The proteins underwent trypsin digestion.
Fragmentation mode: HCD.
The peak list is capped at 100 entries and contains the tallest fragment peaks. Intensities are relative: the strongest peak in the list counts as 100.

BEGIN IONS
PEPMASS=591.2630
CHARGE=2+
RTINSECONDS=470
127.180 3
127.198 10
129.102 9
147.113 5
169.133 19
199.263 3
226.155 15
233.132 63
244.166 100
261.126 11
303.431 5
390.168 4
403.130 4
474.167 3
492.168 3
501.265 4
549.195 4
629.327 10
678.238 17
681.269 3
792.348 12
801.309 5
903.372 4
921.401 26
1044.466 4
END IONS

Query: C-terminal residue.
Lysine, written K.

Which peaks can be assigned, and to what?
147.113 = y1 +K, 244.166 = y2 +P, 501.265 = y5 +AAD, 629.327 = y7 +GA, 792.348 = y8 +M[Dioxidation], 921.401 = y9 +E, 261.126 = b2 +M[Oxidation]I, 390.168 = b3 +E, 681.269 = b6 +M[Dioxidation]GA, 129.102 = y1-H2O, 226.155 = y2-H2O, 903.372 = y9-H2O, 233.132 = a2

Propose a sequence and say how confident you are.
M[Oxidation]IEM[Dioxidation]GAAADPK (prob. 90%)

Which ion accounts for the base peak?
m/z 244.166: y2, the last 2 residues (PK), charge 1+.

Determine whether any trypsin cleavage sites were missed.
It has none.

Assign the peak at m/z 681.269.
m/z 681.269 is labelled b6, which refers to the first 6 residues (MIEMGA), charge 1+.